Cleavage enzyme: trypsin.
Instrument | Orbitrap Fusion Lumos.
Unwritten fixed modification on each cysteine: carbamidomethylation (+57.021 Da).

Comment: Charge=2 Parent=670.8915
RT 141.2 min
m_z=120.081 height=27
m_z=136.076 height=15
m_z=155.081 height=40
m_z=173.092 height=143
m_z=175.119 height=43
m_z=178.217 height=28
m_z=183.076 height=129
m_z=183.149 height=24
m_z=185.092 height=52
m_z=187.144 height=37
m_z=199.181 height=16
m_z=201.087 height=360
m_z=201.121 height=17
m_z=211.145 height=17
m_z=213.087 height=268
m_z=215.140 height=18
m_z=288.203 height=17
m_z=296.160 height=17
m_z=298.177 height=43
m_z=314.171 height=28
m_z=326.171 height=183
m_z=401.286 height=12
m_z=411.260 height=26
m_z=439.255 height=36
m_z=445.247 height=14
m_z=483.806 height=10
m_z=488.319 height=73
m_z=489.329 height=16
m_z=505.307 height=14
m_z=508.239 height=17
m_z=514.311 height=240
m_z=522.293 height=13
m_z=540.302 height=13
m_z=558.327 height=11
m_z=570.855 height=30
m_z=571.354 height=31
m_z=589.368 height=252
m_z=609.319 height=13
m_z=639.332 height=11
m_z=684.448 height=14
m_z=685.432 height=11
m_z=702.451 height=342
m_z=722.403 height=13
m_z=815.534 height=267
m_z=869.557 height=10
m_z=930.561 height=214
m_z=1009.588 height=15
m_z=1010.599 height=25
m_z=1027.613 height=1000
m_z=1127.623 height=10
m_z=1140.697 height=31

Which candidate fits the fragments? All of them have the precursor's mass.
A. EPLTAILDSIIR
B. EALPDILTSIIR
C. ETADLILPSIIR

Result: B, EALPDILTSIIR. Match counts for b and y ions: 4 for A, 15 for B and 4 for C.

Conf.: high
Assigned peaks: 175.119 y1 | 288.203 y2 | 401.286 y3 | 488.319 y4 | 589.368 y5 | 702.451 y6 | 815.534 y7 | 930.561 y8 | 1027.613 y9 | 514.311 y9++ | 1140.697 y10 | 570.855 y10++ | 201.087 b2 | 314.171 b3 | 639.332 b6 | 571.354 y5-H2O | 505.307 y9-H2O++ | 183.076 b2-H2O | 296.160 b3-H2O | 508.239 b5-H2O | 173.092 a2 | 183.149 int LP-CO | 185.092 int PD-CO | 187.144 int LT-CO | 201.121 int SI | 211.145 int LP | 213.087 int PD | 215.140 int LT | 326.171 int LPD | 439.255 int LPDI | 540.302 int PDILT